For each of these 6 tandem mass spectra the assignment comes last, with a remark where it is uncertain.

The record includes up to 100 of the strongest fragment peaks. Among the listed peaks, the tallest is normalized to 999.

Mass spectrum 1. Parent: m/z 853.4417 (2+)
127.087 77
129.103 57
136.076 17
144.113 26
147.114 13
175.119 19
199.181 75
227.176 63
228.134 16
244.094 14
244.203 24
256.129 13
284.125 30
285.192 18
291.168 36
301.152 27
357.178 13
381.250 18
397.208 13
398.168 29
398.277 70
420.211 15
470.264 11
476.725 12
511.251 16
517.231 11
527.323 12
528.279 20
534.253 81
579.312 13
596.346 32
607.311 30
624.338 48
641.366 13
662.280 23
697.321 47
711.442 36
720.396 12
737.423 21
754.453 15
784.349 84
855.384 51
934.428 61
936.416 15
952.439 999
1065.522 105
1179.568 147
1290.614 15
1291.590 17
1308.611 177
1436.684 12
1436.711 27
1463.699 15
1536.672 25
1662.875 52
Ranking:
- LLK[+43.0058]ENLPASYNEGSK	90%
Fragment matches: 129.10 = y1-H2O, 136.08 = imm Y, 147.11 = y1, 199.18 = a2, 227.18 = b2, 228.13 = NL internal, 244.09 = EN internal, 256.13 = PAS internal, 285.19 = LK[+43.0058] internal, 291.17 = y3, 301.15 = K[+43.0058]E internal, 357.18 = ENL internal, 381.25 = b3-NH3, 398.28 = b3, 420.21 = y4, 476.73 = y9^2, 517.23 = y5-NH3, 527.32 = b4, 528.28 = LK[+43.0058]EN internal, 534.25 = y5, 624.34 = b5-NH3, 641.37 = b5, 662.28 = PASYNE internal, 697.32 = y6, 737.42 = b6-NH3, 754.45 = b6, 784.35 = y7, 855.38 = y8, 934.43 = y9-H2O, 952.44 = y9, 1065.52 = y10, 1179.57 = y11, 1290.61 = y12-H2O, 1291.59 = y12-NH3, 1308.61 = y12

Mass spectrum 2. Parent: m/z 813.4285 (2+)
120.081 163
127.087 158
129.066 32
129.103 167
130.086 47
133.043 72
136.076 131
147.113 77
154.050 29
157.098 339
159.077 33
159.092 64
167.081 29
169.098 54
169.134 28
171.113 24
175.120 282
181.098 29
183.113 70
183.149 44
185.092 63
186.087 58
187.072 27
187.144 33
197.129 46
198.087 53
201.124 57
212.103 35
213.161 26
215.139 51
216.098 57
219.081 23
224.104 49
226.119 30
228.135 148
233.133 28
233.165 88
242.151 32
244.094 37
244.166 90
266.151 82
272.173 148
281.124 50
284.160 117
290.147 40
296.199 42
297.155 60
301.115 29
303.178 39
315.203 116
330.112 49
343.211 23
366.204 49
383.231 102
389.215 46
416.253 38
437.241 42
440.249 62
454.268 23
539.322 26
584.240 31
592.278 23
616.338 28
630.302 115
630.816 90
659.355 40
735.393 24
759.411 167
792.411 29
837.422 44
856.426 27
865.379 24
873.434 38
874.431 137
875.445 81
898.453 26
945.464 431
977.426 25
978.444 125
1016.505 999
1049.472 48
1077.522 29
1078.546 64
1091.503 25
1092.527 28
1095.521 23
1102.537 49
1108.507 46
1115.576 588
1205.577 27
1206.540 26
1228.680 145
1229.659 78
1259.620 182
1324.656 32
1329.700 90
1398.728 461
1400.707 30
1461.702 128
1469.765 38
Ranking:
- KPADDLLNLE[+57.0215]GLDR	35%
- none of these	65%
Fragment matches: 175.12 = y1, 290.15 = y2, 856.43 = y7-NH3, 1400.71 = y12

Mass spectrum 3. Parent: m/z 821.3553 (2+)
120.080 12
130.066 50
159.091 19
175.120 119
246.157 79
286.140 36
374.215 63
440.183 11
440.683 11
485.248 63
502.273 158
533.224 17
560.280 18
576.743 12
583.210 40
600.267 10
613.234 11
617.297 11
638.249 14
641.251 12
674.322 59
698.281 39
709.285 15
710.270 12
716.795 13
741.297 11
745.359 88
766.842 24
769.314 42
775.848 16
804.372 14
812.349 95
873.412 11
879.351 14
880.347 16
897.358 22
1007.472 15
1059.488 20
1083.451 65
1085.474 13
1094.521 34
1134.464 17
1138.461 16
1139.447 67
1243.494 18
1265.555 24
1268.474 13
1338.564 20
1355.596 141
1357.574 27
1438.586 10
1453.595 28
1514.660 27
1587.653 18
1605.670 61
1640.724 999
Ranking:
- IGDLC[+57.0215]WQAGDQQAR with an aluminium ion in place of three protons (+23.958 Da) (unlocalised)	90%
Fragment matches: 159.09 = imm W, 175.12 = y1, 246.16 = y2, 286.14 = b3, 374.22 = y3, 440.18 = y8-H2O^2, 440.68 = y8-NH3^2, 485.25 = y4-NH3, 502.27 = y4, 533.22 = y9-H2O^2, 613.23 = y10-H2O^2, 641.25 = y5, 698.28 = y6, 769.31 = y7, 812.35 = parent-H2O^2, 879.35 = y8-H2O, 880.35 = y8-NH3, 897.36 = y8, 1083.45 = y9, 1243.49 = y10, 1268.47 = b11, 1338.56 = y11-H2O, 1453.60 = y12-H2O

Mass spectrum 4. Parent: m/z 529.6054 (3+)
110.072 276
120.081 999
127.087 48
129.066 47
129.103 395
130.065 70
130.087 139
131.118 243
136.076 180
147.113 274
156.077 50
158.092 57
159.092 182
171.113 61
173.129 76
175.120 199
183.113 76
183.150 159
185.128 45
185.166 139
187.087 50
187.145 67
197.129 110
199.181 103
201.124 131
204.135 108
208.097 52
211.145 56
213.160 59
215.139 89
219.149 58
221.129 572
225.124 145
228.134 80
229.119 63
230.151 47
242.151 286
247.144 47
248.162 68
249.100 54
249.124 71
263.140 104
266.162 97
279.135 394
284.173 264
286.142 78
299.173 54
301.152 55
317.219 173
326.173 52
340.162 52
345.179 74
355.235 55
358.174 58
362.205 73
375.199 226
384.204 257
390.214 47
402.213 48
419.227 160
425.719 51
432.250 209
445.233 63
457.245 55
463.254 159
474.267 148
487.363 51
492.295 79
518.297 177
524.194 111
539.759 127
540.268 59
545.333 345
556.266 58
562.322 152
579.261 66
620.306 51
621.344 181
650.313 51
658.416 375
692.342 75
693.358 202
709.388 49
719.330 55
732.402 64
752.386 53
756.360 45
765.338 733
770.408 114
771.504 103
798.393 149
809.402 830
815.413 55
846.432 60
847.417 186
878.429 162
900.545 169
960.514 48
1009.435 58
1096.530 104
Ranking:
- IQLVGDDLFVTNTK with an aluminium ion in place of three protons (+23.958 Da); the site is not settled	90%
Fragment matches: 120.08 = imm F, 129.10 = y1-H2O, 130.09 = y1-NH3, 147.11 = y1, 225.12 = b2-NH3, 230.15 = y2-H2O, 242.15 = b2, 248.16 = y2, 345.18 = y3-NH3, 355.24 = b3, 362.21 = y3, 463.25 = y4, 562.32 = y5, 650.31 = b6, 709.39 = y6, 765.34 = b7, 878.43 = b8

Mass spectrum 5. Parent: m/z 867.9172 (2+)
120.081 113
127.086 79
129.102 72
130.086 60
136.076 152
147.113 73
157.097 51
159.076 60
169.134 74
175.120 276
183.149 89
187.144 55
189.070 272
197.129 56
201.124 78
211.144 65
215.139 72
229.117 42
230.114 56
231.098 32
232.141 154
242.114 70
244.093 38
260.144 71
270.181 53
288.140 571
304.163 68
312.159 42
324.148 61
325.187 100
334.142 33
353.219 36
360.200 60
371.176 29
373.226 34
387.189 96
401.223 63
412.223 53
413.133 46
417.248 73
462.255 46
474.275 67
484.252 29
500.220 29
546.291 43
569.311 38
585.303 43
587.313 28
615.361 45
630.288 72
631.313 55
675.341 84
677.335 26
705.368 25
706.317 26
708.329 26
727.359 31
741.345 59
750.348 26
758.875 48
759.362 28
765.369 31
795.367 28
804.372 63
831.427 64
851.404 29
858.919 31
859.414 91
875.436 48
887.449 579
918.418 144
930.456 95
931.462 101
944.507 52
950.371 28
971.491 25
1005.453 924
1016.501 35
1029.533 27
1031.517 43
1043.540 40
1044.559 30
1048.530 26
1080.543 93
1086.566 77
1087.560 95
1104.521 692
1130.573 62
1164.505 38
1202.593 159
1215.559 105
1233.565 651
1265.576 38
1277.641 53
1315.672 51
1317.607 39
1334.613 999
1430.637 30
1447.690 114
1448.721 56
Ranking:
- MGVLTEVSNEEELER	99%
Fragment matches: 129.10 = GV-CO internal, 157.10 = GV internal, 175.12 = y1, 187.14 = LT-CO internal, 189.07 = b2, 197.13 = LT-H2O internal, 201.12 = EV-CO internal, 215.14 = LT internal, 229.12 = EV internal, 231.10 = TE internal, 244.09 = NE internal, 260.14 = a3, 270.18 = GVL internal, 288.14 = b3, 304.16 = y2, 373.23 = a4, 401.22 = b4, 417.25 = y3, 546.29 = y4, 631.31 = b6, 765.37 = y13-NH3^2, 804.37 = y6, 858.92 = parent-H2O^2, 918.42 = y7, 931.46 = b9, 1005.45 = y8, 1104.52 = y9, 1215.56 = y10-H2O, 1233.57 = y10, 1334.61 = y11, 1447.69 = y12

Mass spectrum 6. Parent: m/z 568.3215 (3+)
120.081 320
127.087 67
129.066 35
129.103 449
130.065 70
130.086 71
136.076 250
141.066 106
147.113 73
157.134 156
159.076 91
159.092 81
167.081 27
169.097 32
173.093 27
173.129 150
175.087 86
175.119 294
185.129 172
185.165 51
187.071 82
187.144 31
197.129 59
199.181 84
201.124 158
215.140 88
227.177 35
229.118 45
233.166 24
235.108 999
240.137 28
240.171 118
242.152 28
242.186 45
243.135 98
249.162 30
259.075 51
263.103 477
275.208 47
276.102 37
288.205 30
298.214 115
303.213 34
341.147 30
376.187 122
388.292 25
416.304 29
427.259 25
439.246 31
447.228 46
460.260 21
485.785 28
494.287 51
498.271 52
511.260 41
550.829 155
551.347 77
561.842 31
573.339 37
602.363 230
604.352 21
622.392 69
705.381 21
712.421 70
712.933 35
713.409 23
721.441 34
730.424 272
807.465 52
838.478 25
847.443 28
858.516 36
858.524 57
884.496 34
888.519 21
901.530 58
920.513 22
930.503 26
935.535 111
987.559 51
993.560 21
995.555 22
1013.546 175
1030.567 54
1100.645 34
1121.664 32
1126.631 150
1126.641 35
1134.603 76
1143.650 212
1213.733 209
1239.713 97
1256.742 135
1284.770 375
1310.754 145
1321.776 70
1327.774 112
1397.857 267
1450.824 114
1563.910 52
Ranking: unknown

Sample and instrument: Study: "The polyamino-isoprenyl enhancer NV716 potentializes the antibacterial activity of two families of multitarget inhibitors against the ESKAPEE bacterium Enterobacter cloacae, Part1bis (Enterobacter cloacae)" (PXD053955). Sample source (organism): Enterobacter cloacae. The protease here was trypsin. Analysis was carried out on Q Exactive Plus. Multiply charged fragments may be listed at their singly charged m/z, since the data were charge-deconvoluted.